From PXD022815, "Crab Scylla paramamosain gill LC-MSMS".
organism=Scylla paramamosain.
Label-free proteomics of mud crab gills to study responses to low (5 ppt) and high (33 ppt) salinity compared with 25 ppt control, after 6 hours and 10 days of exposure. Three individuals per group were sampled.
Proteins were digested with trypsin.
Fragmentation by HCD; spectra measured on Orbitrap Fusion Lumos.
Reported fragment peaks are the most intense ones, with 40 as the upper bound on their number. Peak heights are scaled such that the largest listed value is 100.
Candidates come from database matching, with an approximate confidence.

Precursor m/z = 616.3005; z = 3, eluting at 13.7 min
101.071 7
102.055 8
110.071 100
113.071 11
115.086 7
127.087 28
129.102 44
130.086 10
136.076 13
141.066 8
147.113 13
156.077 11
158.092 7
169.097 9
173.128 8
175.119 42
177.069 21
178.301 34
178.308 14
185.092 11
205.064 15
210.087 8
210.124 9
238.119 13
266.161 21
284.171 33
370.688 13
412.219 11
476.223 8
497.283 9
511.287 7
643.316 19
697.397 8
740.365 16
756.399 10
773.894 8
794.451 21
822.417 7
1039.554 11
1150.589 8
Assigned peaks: 101.07 immonium Q | 110.07 immonium H | 129.10 y1-H2O | 130.09 y1-NH3 | 141.07 b2-CH4SO | 147.11 y1 | 177.07 a2 | 205.06 b2 | 238.12 b3-CH4SO | 266.16 y2-H2O | 284.17 y2 | 412.22 int(PSLN) | 476.22 int(PPSGH) | 497.28 y4 | 511.29 int(PSLNV) | 697.40 y6 | 794.45 y7 | 1039.55 y10 | 1150.59 y11-NH3
Assignment: M(ox)GPPSGHQGTSPSLNVHK
Match confidence: 90%
Modified residues: oxidation on M1
Formula: C77H123N25O26S
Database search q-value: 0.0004
Precursor neutral mass: 1845.880 Da
Stretches of unproven order: M1-G2, P3-Q8, G9-S11, S13-L14, N15-V16